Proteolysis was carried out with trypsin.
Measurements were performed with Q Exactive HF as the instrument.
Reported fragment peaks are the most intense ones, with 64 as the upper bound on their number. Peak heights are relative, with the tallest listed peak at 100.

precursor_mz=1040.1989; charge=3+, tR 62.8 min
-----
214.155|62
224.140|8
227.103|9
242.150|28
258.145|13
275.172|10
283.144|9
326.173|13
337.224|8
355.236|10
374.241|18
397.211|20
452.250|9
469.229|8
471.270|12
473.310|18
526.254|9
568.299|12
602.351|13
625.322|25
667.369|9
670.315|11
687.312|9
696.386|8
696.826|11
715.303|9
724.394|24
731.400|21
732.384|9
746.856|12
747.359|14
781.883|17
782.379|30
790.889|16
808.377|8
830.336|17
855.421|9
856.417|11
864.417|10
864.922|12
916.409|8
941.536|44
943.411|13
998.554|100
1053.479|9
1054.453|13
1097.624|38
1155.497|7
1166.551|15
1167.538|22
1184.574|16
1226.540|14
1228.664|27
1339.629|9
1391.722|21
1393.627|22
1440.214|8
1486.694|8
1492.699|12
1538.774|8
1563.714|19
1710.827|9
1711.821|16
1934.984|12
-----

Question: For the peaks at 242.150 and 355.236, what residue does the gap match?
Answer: Delta = 113.086; match: leucine or isoleucine (L/I) (residue mass 113.084).

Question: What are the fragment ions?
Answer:
a_2: 214.155
b_2-H2O: 224.140
internal-PE: 227.103
b_2: 242.150
y_2-NH3: 258.145
y_2: 275.172
internal-PEV: 326.173
b_3-H2O: 337.224
b_3: 355.236
y_3: 374.241
internal-PEVA: 397.211
b_4-H2O: 452.250
internal-PIEE: 469.229
y_8 2+: 471.270
y_4: 473.310
internal-PIEEV: 568.299
y_5: 602.351
internal-PIEEVV: 667.369
b_12-H2O 2+: 696.826
y_6: 731.400
b_13-NH3 2+: 746.856
b_13-NH3 2+ isotope: 747.359
b_14-H2O 2+: 781.883
b_14-NH3 2+: 782.379
b_14 2+: 790.889
b_15-H2O 2+: 855.421
b_15 2+: 864.417
b_15 2+ isotope: 864.922
b_8-H2O: 916.409
y_8: 941.536
y_9: 998.554
b_9-H2O: 1053.479
b_9-NH3: 1054.453
y_10: 1097.624
b_10-H2O: 1166.551
b_10-NH3: 1167.538
b_10: 1184.574
y_11: 1228.664
y_12: 1391.722
b_12-NH3: 1393.627
b_13-NH3: 1492.699
y_13: 1538.774
b_14-NH3: 1563.714
b_15-NH3: 1710.827
b_15-NH3 isotope: 1711.821
y_17: 1934.984

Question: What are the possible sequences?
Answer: QILN[Deamidated]GEYDHLPEVAFYMVGPIEEVVQK
Reliability: high, 90%

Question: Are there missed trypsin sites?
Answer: None.

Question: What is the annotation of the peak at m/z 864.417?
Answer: m/z 864.417 is assigned as b_15 2+, that is, the first 15 residues (QILNGEYDHLPEVAF), charge 2+.

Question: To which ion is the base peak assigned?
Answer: That's y_9 at m/z 998.554, in other words the last 9 residues (GPIEEVVQK), charge 1+.

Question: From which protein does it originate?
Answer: ATP synthase subunit beta (A0A1P9FG40, Locusta migratoria), residues 490 to 516.